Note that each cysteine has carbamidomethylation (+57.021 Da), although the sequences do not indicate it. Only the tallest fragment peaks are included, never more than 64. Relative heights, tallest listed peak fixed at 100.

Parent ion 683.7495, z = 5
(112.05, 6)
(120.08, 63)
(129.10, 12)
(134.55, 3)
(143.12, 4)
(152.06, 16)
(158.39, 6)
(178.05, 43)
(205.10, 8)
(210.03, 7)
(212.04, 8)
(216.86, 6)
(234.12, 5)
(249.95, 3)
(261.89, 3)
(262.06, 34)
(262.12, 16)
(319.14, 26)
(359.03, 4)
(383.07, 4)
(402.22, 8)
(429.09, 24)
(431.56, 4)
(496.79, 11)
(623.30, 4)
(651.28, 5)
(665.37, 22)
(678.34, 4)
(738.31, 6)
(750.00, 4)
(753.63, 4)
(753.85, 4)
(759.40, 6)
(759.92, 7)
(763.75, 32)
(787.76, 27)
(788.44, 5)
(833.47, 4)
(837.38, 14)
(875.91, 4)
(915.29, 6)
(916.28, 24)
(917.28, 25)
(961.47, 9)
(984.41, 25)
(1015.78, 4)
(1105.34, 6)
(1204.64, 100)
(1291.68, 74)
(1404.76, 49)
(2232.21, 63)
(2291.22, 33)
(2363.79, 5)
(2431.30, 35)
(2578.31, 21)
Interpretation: FGISEGM[+15.9949]VM[+15.9949]AAGPGGKDIFLLSPDAGAKPGHQVK [probable, 90%]
Elemental formula: C151H240N40O46S2
Calculated mass: 3413.7112 Da
Bond coverage: 12 of 33
From protein: Methionine--tRNA ligase (metG, Q8X7E7)
Residues: 644-677
Peak labels: 665.37 = y6, 496.79 = y10++, 1204.64 = y12, 402.22 = y12+++, 1291.68 = y13, 1404.76 = y14, 2232.21 = y22, 763.75 = y23+++, 2431.30 = y25, 2578.31 = y26, 205.10 = b2, 738.31 = b7, 837.38 = b8, 984.41 = b9, 875.91 = b18++, 129.10 = y1-H2O, 120.08 = imm. F

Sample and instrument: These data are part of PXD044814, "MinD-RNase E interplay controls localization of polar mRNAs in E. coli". Taxon: Escherichia coli. The sample: strain: chi1488 (minicell-producing); material: minicells (cell poles); extract: anti-GFP pull-down of MS2-GFP-bound RNA, on-bead tryptic digest. For digestion, trypsin was used. These spectra were measured on Q Exactive Plus. Note that fragments of known charge are reported as if singly charged.